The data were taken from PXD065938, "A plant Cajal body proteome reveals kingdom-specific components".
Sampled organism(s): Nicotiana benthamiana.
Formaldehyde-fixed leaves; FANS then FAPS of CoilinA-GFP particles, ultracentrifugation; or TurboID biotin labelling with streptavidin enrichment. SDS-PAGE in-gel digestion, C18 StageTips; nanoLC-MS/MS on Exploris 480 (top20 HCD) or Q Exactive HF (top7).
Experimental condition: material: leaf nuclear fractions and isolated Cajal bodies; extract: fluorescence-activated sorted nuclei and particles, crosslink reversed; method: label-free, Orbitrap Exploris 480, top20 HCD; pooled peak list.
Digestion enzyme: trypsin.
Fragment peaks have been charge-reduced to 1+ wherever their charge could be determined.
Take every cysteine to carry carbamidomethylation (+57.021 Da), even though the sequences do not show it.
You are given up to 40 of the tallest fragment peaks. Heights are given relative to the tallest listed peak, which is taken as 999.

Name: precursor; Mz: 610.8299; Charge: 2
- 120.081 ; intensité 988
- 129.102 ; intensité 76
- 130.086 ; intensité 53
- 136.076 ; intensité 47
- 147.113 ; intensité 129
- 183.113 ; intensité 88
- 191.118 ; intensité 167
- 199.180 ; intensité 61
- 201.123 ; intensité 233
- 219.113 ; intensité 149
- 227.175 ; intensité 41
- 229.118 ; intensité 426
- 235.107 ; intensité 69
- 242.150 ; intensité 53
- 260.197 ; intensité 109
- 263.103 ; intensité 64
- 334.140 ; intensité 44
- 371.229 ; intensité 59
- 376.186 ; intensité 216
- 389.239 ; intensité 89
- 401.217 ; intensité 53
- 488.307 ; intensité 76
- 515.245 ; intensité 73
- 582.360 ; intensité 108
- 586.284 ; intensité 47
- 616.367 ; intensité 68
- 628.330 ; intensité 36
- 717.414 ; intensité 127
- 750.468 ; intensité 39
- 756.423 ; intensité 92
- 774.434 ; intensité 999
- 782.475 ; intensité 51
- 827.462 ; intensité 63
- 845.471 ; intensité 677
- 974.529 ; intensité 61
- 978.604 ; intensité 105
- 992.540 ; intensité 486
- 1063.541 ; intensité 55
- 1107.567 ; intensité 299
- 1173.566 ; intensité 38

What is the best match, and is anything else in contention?
- LDFAGTQVEIK (very high)

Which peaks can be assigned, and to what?
120.081	immonium F
129.102	y1-H2O
130.086	y1-NH3
147.113	y1
191.118	int FA-CO
201.123	a2
219.113	int FA
229.118	b2
235.107	int DF-CO
260.197	y2
263.103	int DF
334.140	int DFA
371.229	y3-H2O
376.186	b3
389.239	y3
488.307	y4
616.367	y5
717.414	y6
756.423	y7-H2O
774.434	y7
827.462	y8-H2O
845.471	y8
974.529	y9-H2O
992.540	y9
1107.567	y10

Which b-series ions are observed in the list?
b2 and b3.

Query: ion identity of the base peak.
m/z 774.434 is labelled y7, which refers to the last 7 residues (GTQVEIK), charge 1+.